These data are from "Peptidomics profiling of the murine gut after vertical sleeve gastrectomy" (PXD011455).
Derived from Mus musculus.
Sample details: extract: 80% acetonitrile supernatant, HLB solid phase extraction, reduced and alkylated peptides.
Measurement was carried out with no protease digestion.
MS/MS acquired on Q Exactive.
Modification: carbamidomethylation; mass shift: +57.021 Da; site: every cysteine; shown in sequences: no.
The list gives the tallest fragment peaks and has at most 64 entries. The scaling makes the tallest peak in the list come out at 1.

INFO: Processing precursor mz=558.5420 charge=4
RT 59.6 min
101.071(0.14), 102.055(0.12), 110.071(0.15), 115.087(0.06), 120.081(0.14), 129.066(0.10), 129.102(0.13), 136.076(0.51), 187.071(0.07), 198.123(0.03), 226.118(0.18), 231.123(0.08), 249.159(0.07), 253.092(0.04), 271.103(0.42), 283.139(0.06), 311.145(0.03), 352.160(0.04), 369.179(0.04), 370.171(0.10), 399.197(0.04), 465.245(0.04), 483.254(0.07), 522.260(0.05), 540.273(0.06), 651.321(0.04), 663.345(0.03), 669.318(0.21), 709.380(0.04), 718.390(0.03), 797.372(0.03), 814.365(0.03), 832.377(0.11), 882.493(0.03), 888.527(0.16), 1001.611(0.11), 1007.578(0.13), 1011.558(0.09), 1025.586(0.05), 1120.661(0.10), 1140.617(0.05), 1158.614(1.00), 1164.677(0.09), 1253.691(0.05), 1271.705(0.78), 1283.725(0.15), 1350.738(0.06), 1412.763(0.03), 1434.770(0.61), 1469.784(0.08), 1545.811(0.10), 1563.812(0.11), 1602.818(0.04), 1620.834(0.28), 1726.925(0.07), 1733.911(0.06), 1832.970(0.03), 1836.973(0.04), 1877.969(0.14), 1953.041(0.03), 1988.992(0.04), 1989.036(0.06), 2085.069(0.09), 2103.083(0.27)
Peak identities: 271.103 (y2 +HD); 399.197 (y3 +K); 1011.558 (y8); 1158.614 (y9 +F); 1271.705 (y10 +L); 1434.770 (y11 +Y); 1563.812 (y12 +E); 1620.834 (y13 +G); 1733.911 (y14 +L); 1877.969 (y16 +GS); 2103.083 (y18 +PQ); 129.066 (b2 +GA); 226.118 (b3 +P); 797.372 (b9); 253.092 (y2-H2O); 709.380 (y6-NH3); 1140.617 (y9-H2O); 1253.691 (y10-H2O); 1545.811 (y12-H2O); 1602.818 (y13-H2O); 1988.992 (y17-NH3); 2085.069 (y18-H2O); 101.071 (a2); 198.123 (a3); 187.071 (internal-GE); 283.139 (internal-PQG); 370.171 (internal-PQGS); 483.254 (internal-PQGSL); 540.273 (internal-PQGSLG); 102.055 (imm E); 110.071 (imm H); 120.081 (imm F); 136.076 (imm Y)
Match: GAPQGSLGEYLFERLTLKHD
P(correct): 99%
PTMs: none | Theoretical neutral mass: 2230.1382 Da | Error: +0.3 ppm | Matched intensity: 73% | Backbone bonds with an ion: 12 of 19 | Neutral mass: 2230.139 Da | Residues whose order the peaks leave open: G1-A2, G5-S6, E13-L17, H19-D20